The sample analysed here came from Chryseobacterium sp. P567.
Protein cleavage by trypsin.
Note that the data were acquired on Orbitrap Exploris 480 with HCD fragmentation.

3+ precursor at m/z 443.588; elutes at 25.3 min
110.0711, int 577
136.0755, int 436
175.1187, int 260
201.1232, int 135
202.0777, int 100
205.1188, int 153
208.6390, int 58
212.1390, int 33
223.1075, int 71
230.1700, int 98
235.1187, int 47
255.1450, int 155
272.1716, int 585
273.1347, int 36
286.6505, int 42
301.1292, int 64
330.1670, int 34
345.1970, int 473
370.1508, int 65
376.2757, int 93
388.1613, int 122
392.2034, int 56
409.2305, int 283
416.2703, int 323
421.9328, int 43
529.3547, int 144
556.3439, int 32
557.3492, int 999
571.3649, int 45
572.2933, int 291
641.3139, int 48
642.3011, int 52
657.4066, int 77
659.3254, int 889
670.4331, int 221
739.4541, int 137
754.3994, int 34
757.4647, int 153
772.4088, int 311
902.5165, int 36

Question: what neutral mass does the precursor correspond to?
Take the m/z, subtract 1.00728, multiply what remains by 3, and you get 1327.742 Da.

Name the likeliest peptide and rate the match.
[TMT6plex]-DVILSYHPR - 99%

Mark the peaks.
{"b3": 557.3492, "y5": 659.3254, "y2": 272.1716, "imm. H": 110.0711, "b1": 345.1970, "imm. Y": 136.0755, "a2": 416.2703, "y6": 772.4088, "y4": 572.2933, "y3": 409.2305, "y1": 175.1187, "b4": 670.4331, "y2-NH3": 255.1450, "b5": 757.4647, "y3^2": 205.1188, "a3": 529.3547, "b5-H2O": 739.4541, "int LS": 201.1232, "int SYH": 388.1613, "tag ion": 230.1700, "int SYH-H2O": 370.1508, "int YH": 301.1292, "y3-NH3": 392.2034, "y5-NH3": 642.3011, "y5-H2O": 641.3139, "int HP": 235.1187, "y4^2": 286.6505, "int YH-CO": 273.1347, "b6-H2O": 902.5165, "y6-H2O": 754.3994, "y5^2": 330.1670}

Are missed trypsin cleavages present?
No missed sites.

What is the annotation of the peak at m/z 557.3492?
m/z: 557.3492 | Ion: b3 | Description: the first 3 residues (DVI), charge 1+

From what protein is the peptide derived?
Tyrosine recombinase XerC (xerD, A0A1Z3W5S1, Chryseobacterium indologenes), residues 290 to 298 (other genes whose proteins hold it: 3).